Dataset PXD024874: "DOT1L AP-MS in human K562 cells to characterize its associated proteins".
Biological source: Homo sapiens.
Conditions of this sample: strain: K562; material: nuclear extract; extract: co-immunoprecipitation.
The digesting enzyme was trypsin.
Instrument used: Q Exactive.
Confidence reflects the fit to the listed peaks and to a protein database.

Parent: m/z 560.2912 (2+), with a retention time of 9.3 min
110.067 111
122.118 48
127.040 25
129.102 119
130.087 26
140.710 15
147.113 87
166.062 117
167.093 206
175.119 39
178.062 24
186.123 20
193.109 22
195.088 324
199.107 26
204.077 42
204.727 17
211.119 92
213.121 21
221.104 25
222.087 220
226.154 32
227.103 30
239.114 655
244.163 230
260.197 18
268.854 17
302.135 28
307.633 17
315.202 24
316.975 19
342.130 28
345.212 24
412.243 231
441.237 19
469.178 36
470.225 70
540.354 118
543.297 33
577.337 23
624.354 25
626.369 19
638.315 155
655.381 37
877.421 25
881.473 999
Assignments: 147.113 = y_1 +K, 244.163 = y_2 +P, 315.202 = y_3 +A, 540.354 = y_5 +KP, 655.381 = y_6 +D, 881.473 = y_8 +PE, 441.237 = y_8++, 239.114 = b_2 +TH, 129.102 = y_1-H2O, 130.087 = y_1-NH3, 226.154 = y_2-H2O, 221.104 = b_2-H2O, 211.119 = a_2, 199.107 = PE-CO internal, 227.103 = PE internal, 342.130 = PED internal, 470.225 = PEDK internal, 638.315 = PEDKPA internal
Possible peptides:
1. THPEDKPAPK (confidence 99%)
Modified residues: none | Theoretical neutral mass: 1118.5720 Da | Share of listed intensity explained: 61% | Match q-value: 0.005 | From protein: 5'-3' exoribonuclease 2 (XRN2, Q9H0D6) | Location: 63-72 | Species: Homo sapiens | Observed mass: 1118.568 Da | Specificity: one end was not made by the enzyme